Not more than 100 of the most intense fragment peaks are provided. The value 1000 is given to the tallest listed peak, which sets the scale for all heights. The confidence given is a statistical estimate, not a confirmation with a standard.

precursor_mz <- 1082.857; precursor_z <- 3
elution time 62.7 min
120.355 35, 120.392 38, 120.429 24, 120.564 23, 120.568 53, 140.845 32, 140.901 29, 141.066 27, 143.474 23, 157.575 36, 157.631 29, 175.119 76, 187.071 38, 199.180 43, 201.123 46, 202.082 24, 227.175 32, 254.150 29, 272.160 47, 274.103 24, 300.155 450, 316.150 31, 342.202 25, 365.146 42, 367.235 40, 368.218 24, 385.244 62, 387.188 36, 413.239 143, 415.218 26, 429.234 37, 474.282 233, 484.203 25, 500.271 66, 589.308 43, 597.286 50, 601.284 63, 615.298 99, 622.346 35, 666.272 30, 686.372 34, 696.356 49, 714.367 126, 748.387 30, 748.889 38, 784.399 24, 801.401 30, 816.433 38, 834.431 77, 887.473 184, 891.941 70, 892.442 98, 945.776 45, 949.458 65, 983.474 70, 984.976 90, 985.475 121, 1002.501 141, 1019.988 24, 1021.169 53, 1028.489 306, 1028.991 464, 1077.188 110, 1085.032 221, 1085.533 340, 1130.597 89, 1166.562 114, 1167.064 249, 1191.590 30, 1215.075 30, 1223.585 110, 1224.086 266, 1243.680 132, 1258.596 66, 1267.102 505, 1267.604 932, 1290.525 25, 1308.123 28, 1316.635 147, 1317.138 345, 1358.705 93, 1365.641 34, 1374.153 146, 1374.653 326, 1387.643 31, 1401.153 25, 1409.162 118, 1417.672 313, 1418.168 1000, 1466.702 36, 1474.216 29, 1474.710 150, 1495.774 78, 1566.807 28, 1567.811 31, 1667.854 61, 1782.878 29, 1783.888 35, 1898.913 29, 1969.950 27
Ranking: {"ADLLSDVSNYISADDTAHDLKDANIDWLR": "99%"}
Monoisotopic mass: 3245.5477 Da; Explained intensity: 90%; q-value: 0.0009; From protein: Condensin complex subunit dpy-26 (dpy-26, G5EGE9); Location: 235-263; Order not fixed by the main ion series: A1-D2, N24-I25, W27-L28
Labelled peaks: y1 (175.119), y3 (474.282), y4 (589.308), y6 (816.433), y7 (887.473), y8 (1002.501), y9 (1130.597), y10 (1243.680), y10++ (622.346), y11 (1358.705), y12 (1495.774), y12++ (748.387), y13 (1566.807), y14 (1667.854), y14++ (834.431), y15 (1782.878), y15++ (891.941), y16++ (949.458), y17++ (984.976), y18++ (1028.489), y19++ (1085.032), y20++ (1166.562), y21++ (1223.585), y22++ (1267.102), y23++ (1316.635), y24++ (1374.153), y25++ (1417.672), y26++ (1474.216), b2 (187.071), b3 (300.155), b4 (413.239), b5 (500.271), b6 (615.298), b7 (714.367), b8 (801.401), b11 (1191.590), y8-NH3 (985.475), y21-NH3++ (1215.075), y22-NH3++ (1258.596), y23-NH3++ (1308.123), y24-NH3++ (1365.641), y25-NH3++ (1409.162), b6-H2O (597.286), b7-H2O (696.356), a3 (272.160), a4 (385.244), a7 (686.372), precursor-NH3+++ (1077.188), internal-LL-CO (199.180), internal-LS (201.123), internal-SN (202.082), internal-LL (227.175), internal-SAD (274.103), internal-LSD (316.150), internal-DLL (342.202), internal-SNY (365.146), internal-ISAD (387.188), internal-LSDV (415.218), internal-DLLS (429.234), y12++ 13C (748.889), y15++ 13C (892.442), y18++ 13C (1028.991), y19++ 13C (1085.533), y20++ 13C (1167.064), y21++ 13C (1224.086), y22++ 13C (1267.604), y23++ 13C (1317.138), y24++ 13C (1374.653), y25++ 13C (1418.168), y13 13C (1567.811), y15 13C (1783.888)

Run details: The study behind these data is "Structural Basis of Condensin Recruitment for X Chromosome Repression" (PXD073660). This one is from Caenorhabditis elegans. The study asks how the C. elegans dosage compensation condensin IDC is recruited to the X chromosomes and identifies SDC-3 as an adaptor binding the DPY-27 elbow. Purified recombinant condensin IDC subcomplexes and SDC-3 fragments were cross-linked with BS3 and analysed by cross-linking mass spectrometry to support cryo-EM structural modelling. Experimental condition: treatment: BS3 cross-linking; dose: 0.5 mM BS3; extract: in-gel trypsin digest of cross-linked bands. Digest: trypsin. Mass spectrometer: Orbitrap Ascend.